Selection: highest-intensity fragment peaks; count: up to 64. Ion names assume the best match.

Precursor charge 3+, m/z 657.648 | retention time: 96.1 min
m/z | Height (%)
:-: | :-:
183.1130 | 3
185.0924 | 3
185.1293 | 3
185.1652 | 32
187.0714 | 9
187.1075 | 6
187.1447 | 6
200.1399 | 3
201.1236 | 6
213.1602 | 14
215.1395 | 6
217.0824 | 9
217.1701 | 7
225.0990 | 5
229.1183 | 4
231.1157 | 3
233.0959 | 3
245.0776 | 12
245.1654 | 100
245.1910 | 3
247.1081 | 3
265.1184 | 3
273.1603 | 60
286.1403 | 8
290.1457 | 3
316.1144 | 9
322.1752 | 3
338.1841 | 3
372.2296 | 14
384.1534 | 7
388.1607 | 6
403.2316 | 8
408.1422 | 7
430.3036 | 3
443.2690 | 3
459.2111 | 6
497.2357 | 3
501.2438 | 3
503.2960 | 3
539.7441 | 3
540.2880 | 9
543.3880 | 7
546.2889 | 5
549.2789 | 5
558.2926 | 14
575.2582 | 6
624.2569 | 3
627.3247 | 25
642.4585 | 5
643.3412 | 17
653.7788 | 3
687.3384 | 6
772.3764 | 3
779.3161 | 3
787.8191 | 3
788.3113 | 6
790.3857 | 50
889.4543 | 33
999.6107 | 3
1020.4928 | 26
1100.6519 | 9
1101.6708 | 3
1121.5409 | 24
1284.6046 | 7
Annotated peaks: 290.1457 is y2 +DR | 403.2316 is y3 +I | 540.2880 is y4 +H | 627.3247 is y5 +S | 790.3857 is y6 +Y | 889.4543 is y7 +V | 1020.4928 is y8 +M | 1121.5409 is y9 +T | 1284.6046 is y10 +Y | 273.1603 is b2 +(+26)-VF | 372.2296 is b3 +V | 443.2690 is b4 +A | 558.2926 is b5 +D | 687.3384 is b6 +E | 772.3764 is y6-18 | 245.1654 is a2 | 187.0714 is internal AD | 201.1236 is internal ID-28 | 217.0824 is internal DE-28 | 225.0990 is internal SH | 229.1183 is internal ID | 231.1157 is internal MV | 233.0959 is internal TM | 245.0776 is internal DE | 247.1081 is internal YT-18 | 265.1184 is internal YT | 286.1403 is internal VAD | 316.1144 is internal ADE | 338.1841 is internal SHI | 388.1607 is internal YSH | 408.1422 is internal DEY | 501.2438 is internal YSHI
Putative IDs:
- (+26)-VFVADEYTMVYSHIDR - very likely
Calculated mass: 1969.9244 Da; Matched intensity: 71%; Backbone bonds with an ion: 13 of 15; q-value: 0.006

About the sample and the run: Experimental condition: organism: Escherichia coli prey with Bdellovibrio bacteriovorus predator; strain: B. bacteriovorus HD100 Δbd0875 on E. coli S17-1; material: empty bdelloplasts enriched by Percoll gradient; genotype: predator deletion of bd0875 (MIDAS adhesin). Protease: trypsin. MS instrument: Q Exactive | fragmentation: HCD.